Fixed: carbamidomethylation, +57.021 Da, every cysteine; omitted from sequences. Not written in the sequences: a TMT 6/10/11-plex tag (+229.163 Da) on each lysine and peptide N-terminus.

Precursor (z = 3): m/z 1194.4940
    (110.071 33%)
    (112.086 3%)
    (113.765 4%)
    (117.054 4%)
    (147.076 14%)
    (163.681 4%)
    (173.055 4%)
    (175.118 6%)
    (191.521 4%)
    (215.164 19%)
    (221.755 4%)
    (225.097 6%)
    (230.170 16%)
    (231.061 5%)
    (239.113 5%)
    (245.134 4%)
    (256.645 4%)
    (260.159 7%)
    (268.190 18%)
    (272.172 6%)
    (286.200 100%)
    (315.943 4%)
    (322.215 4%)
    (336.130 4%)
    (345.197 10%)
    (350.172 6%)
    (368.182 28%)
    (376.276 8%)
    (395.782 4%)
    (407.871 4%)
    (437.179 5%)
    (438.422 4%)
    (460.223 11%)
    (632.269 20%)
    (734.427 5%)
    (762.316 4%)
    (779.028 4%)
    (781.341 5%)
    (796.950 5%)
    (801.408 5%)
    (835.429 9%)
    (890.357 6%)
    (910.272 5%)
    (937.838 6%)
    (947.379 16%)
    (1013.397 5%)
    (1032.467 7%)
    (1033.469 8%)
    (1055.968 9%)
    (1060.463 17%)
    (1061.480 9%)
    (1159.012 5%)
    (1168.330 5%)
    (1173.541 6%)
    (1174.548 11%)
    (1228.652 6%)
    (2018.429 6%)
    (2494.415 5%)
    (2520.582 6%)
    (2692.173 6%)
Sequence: DDGDEEGLLTHSEEELEHS[+79.9663]QDTDADDGALQ isolated at M+2 - 35%; or DDGDEEGLLTHSEEELEHSQDT[+79.9663]DADDGALQ isolated at M+2 - 20%; or DDGDEEGLLTHS[+79.9663]EEELEHSQDTDADDGALQ isolated at M+2 - 20%; or DDGDEEGLLT[+79.9663]HSEEELEHSQDTDADDGALQ isolated at M+2 - 10%
The peaks do not settle the modification site.
Protein match: RNA-binding protein Raly (RALY, Q9UKM9)
Residues: 277-306
Neutral mass: 3580.460 Da (M+2 peak)
Fragment matches, assuming the first: 110.07 (imm(H)), 147.08 (y1), 230.17 (intact tag), 260.16 (y2), 345.20 (b1), 460.22 (b2), 632.27 (b4), 890.36 (b6), 947.38 (b7), 1032.47 (a8), 1033.47 (a8 iso1), 1060.46 (b8), 1173.54 (b9), 1174.55 (b9 iso1)

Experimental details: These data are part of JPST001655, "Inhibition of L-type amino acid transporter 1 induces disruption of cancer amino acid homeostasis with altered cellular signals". Sampled organism(s): Homo sapiens. The peptides result from digestion with trypsin. The data come from Q Exactive.